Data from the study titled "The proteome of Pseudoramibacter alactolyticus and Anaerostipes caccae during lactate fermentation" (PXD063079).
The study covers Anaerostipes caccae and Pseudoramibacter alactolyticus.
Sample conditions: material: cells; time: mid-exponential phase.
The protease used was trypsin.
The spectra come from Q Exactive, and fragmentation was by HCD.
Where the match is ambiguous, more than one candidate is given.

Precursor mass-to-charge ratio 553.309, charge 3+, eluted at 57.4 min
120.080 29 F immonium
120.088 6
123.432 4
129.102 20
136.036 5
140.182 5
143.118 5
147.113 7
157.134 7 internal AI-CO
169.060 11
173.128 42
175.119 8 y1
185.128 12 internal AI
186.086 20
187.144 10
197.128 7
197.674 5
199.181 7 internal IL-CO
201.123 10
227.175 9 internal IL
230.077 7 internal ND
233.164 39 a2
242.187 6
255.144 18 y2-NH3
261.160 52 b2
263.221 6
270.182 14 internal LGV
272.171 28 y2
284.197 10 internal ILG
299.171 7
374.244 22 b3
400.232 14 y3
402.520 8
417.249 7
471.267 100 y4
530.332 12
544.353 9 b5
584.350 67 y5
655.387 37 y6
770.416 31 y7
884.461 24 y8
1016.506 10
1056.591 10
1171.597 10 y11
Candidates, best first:
#1 LFILGVMNDAIAQPR: 99%
PTMs: none; Calculated mass: 1656.9021 Da; Explained intensity: 71%; Protein match: Polyribonucleotide nucleotidyltransferase (pnp, E6MFH3); Precursor neutral mass: 1656.905 Da